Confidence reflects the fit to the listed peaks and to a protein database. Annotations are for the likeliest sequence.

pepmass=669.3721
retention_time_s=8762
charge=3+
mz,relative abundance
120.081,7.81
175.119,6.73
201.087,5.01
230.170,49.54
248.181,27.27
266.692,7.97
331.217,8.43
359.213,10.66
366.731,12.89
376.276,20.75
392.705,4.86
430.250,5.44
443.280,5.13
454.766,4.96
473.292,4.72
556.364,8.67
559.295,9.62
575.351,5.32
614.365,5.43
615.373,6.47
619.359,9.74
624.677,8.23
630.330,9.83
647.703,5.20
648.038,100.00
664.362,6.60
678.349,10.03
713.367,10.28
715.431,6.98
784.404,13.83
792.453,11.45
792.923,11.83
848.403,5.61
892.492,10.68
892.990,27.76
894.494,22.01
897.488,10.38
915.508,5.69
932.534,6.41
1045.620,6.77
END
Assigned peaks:
  376.276 y1+
  266.692 y2++
  331.217 y3++
  366.731 y4++
  932.534 y6+
  1045.620 y7+
  615.373 y9++
  359.213 b1+
  430.250 b2+
  559.295 b3+
  630.330 b4+
  848.403 b6+
  715.431 y4-NH3+
  915.508 y6-NH3+
  713.367 b5-CH4SO+
  784.404 b6-CH4SO+
  897.488 b7-CH4SO+
  648.038 precursor-CH4SO+++
  230.170 tag ion
Possible identities:
* [+229.1629]-EAEAM[+15.9949]ALLAEAERK[+229.1629] - 99%
Calculated monoisotopic mass: 2005.0920 Da; Bond coverage: 12 of 13; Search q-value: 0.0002; Protein's organism: Homo sapiens

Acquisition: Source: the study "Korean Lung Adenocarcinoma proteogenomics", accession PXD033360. The biological material was derived from Homo sapiens. Experimental condition: material: lung tissue; clinical group: never-smoker lung adenocarcinoma without EGFR or ALK alteration; extract: tryptic peptides, high-pH reversed-phase fraction, global proteome; fraction: 3. Digest: trypsin. MS/MS on Q Exactive, fragmentation by HCD.